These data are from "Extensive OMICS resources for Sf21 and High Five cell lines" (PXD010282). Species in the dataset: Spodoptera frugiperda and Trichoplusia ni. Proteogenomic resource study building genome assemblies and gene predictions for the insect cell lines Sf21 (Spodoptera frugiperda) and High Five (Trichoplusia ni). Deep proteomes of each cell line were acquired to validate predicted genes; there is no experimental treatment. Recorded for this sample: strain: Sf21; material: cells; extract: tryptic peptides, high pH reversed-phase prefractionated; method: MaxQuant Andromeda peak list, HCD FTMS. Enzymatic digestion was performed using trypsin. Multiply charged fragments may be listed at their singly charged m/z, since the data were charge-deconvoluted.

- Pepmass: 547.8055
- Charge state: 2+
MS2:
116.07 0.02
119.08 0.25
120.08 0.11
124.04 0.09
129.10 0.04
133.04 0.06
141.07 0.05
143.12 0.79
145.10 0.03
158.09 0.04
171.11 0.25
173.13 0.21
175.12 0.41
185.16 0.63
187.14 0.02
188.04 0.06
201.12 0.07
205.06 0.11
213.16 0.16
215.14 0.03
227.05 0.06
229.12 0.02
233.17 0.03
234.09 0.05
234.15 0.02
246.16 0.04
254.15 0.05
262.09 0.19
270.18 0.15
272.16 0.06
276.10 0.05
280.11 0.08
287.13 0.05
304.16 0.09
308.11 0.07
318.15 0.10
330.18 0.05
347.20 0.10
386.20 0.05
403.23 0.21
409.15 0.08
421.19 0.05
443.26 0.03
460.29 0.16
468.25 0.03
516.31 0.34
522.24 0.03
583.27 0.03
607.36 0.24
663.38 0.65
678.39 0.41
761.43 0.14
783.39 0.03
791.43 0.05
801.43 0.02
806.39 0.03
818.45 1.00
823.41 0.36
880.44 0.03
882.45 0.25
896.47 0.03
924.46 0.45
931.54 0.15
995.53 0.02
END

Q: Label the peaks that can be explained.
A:
175.12	y1 +R
246.16	y2 +A
347.20	y3 +T
460.29	y4 +L
607.36	y5 +F
678.39	y6 +A
882.45	y8 +GM[Oxidation]
995.53	y9 +L
213.16	b2 +VL
270.18	b3 +G
158.09	y1-NH3
330.18	y3-NH3
443.26	y4-NH3
761.43	y7-CH4SO
818.45	y8-CH4SO
931.54	y9-CH4SO
185.16	a2
276.10	int GM[Oxidation]A
318.15	int LGM[Oxidation]
120.08	imm F

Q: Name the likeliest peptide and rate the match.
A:
* VLGM[Oxidation]AFLTAR [99%]